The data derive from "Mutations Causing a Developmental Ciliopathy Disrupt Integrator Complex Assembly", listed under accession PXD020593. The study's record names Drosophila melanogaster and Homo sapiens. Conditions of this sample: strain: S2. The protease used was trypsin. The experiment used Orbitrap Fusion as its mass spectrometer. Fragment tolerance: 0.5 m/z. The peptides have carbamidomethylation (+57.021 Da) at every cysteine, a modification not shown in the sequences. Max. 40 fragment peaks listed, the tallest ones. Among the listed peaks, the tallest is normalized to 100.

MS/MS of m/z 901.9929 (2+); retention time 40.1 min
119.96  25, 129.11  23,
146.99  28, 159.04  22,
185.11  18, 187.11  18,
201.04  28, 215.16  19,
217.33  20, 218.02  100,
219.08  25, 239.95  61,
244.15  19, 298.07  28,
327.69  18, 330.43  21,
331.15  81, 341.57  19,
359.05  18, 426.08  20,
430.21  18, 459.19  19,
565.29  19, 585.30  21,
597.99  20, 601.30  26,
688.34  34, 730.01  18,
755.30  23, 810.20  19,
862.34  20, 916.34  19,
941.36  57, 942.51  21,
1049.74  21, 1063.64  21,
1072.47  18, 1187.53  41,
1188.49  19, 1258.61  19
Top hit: GCIVDAN[Deamidated]MSVLALVVLK [probable]
Elemental formula: C79H139N19O24S2; Monoisotopic mass: 1801.9682 Da; Precursor error: +1.7 ppm; Intensity explained: 47%; Bonds covered: 10 of 16; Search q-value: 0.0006; Measured neutral mass: 1801.971 Da; Order not shown by the fragments: G1-C2, S9-V10, L11-V14, V15-L16
Peak annotations:
218.02 → b2
331.15 → b3
941.36 → y9
1187.53 → y11
146.99 → y1
129.11 → y1-H2O
755.30 → y7
942.51 → y9 isotope
597.99 → b6-H2O
862.34 → b8
1188.49 → y11 isotope
1258.61 → y12
359.05 → y3
430.21 → b4
1072.47 → y10